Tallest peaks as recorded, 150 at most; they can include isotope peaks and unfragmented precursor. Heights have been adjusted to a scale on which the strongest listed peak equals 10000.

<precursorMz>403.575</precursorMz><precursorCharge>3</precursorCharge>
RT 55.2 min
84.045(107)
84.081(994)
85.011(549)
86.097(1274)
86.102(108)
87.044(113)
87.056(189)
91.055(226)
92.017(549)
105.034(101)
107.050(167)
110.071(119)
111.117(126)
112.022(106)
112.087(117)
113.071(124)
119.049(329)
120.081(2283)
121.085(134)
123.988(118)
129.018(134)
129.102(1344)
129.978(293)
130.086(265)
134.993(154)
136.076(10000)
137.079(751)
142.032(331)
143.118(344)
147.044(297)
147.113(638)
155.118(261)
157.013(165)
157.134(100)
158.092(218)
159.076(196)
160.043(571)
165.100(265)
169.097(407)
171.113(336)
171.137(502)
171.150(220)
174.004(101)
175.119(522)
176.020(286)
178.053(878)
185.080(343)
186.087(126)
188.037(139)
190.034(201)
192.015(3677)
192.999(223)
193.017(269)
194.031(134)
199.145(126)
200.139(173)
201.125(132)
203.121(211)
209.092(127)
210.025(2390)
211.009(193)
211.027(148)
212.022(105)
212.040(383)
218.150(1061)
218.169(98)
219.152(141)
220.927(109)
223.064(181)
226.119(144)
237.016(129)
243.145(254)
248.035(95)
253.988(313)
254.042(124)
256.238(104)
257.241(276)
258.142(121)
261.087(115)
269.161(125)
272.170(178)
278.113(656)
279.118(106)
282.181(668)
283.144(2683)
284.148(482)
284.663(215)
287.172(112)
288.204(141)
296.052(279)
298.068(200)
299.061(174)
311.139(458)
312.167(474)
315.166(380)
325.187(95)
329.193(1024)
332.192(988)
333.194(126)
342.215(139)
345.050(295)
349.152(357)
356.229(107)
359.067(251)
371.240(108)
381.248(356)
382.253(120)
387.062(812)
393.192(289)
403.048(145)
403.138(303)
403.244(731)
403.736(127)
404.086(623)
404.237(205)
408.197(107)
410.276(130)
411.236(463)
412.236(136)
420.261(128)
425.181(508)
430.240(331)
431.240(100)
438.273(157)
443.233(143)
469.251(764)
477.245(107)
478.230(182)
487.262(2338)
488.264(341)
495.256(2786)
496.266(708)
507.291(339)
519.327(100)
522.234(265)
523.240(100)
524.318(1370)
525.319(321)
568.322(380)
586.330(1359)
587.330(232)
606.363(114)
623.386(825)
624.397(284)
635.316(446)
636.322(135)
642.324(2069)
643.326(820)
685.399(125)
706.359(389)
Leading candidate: NKPAIVVGTPGR
Est. probability: 0.99
Theoretical neutral mass: 1207.7037 Da
Bonds covered: 8 of 11
Measured neutral mass: 1207.703 Da
Order taken from the database: N1-K2, P3-A4, P10-G11
Ion assignments: 175.119 [y1]; 329.193 [y3]; 165.100 [y3^2+]; 430.240 [y4]; 487.262 [y5]; 586.330 [y6]; 685.399 [y7]; 243.145 [b2]; 411.236 [b4]; 524.318 [b5]; 623.386 [b6]; 158.092 [y1-17]; 312.167 [y3-17]; 469.251 [y5-18]; 568.322 [y6-18]; 284.663 [y6-18^2+]; 226.119 [b2-17]; 113.071 [b2-18^2+]; 507.291 [b5-17]; 606.363 [b6-17]; 87.056 [a1]; 282.181 [int PAI]; 381.248 [int PAIV]; 410.276 [int KPAI]; 84.081 [Imm-K-17]; 86.097 [Imm-L/I]; 112.087 [Imm-R-17]; 382.253 [int PAIV isotope]; 412.236 [b4 isotope]; 431.240 [y4 isotope]; 488.264 [y5 isotope]; 525.319 [b5 isotope]; 587.330 [y6 isotope]

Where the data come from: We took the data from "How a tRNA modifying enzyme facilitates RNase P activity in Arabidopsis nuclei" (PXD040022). Origin (species): Nicotiana benthamiana. Experimental condition: material: leaves; extract: immunoprecipitation. The protein sample was treated with trypsin for digestion. Which instrument? Q Exactive.